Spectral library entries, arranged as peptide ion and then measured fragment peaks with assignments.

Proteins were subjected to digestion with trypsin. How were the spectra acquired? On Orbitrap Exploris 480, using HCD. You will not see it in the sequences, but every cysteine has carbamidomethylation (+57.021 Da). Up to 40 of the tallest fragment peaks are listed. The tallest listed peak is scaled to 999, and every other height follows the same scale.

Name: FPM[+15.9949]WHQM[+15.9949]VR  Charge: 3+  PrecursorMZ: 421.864
120.08	999	imm F
129.10	197	?
130.07	41	?
130.09	41	?
147.11	75	?
153.10	45	?
155.12	59	?
175.12	198	y1
183.11	92	?
200.14	113	?
203.12	229	?
211.11	117	?
228.13	620	?
228.98	66	?
244.17	41	?
245.10	65	?
251.12	163	?
306.16	59	?
351.51	92	?
404.19	76	?
405.20	43	?
436.71	46	y6^2
446.23	44	?
478.23	62	?
484.22	46	?
494.76	66	?
501.24	495	?
502.24	679	?
510.23	43	y7^2
526.76	89	?
549.28	51	y4
564.24	192	?
615.33	125	?
616.36	57	?
622.34	65	?
686.34	55	y5
695.29	104	?
701.39	51	?
729.36	60	?
808.42	51	y6-CH4SO
Assignment confidence: 0.99

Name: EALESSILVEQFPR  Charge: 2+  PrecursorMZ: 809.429
155.08	59	?
157.13	48	internal AL-CO
173.09	152	a2
175.12	53	y1
183.08	134	b2-H2O
185.13	46	internal AL
201.09	537	b2
215.14	45	internal LE-CO
228.98	67	?
243.13	238	internal LE
255.15	87	y2-NH3
268.17	73	?
272.17	227	y2
296.16	154	b3-H2O
312.16	45	internal LES-H2O
314.17	188	b3
330.17	71	internal LES
399.20	51	?
419.24	134	y3
425.20	128	b4-H2O
443.21	95	b4
512.24	56	b5-H2O
530.27	40	?
547.30	200	y4
563.25	44	?
581.25	76	?
599.26	67	b6-H2O
676.34	491	y5
683.40	68	?
694.34	45	?
712.36	70	b7-H2O
775.41	578	y6
888.49	999	y7
1001.58	380	y8
1088.61	476	y9
1139.62	43	?
1175.64	816	y10
1286.67	74	y11-H2O
1304.68	401	y11
1417.77	62	y12
Assignment confidence: 0.99

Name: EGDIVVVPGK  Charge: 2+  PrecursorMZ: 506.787
129.10	77	y1-H2O
130.09	41	y1-NH3
147.11	124	y1
169.06	66	b2-H2O
169.13	91	internal VP-CO
171.15	26	internal VV-CO
173.09	23	?
197.13	56	internal VP
199.14	49	internal VV
201.12	79	?
204.13	127	y2
213.16	26	internal IV
228.98	57	?
283.18	38	y3-H2O
284.09	146	b3-H2O
286.14	25	internal GDI
301.19	999	y3
302.10	123	b3
312.23	22	internal IVV
328.19	23	internal DIV
351.17	20	?
369.18	237	?
374.24	28	?
387.19	50	a4
397.17	139	b4-H2O
400.26	132	y4
415.18	22	b4
449.76	75	?
468.25	36	?
489.27	26	?
496.24	76	b5-H2O
499.32	95	y5
514.25	20	b5
588.34	20	?
598.39	141	y6
702.38	93	?
711.47	22	y7
801.44	63	?
802.45	22	?
898.50	32	?
Assignment confidence: 0.99

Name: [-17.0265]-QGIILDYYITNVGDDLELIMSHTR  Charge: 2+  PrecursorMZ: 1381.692
136.08	127	imm Y
175.12	91	y1
276.17	100	y2
327.13	50	internal YY
342.20	382	internal ILD
367.23	586	a4
392.18	88	internal LDY
395.23	983	b4
413.22	106	y3
442.16	71	internal DYY
480.32	76	a5
500.26	216	y4
508.31	669	b5
527.25	46	?
555.24	84	internal LDYY
623.34	999	b6
631.30	348	y5
744.38	184	y6
758.41	102	a7
786.40	455	b7
857.46	199	y7
949.46	181	b8
986.51	108	y8
1062.54	55	b9
1099.59	243	y9
1214.62	220	y10
1329.64	92	y11
1369.65	44	y12-NH3
1376.71	85	b12
1386.67	794	y12
1485.73	232	y13
1582.75	50	y14-NH3
1599.78	279	y14
1683.80	71	y15-NH3
1700.83	581	y15
1701.81	477	?
1702.78	139	?
1813.91	250	y16
1815.88	67	?
1976.97	118	y17
Assignment confidence: 0.99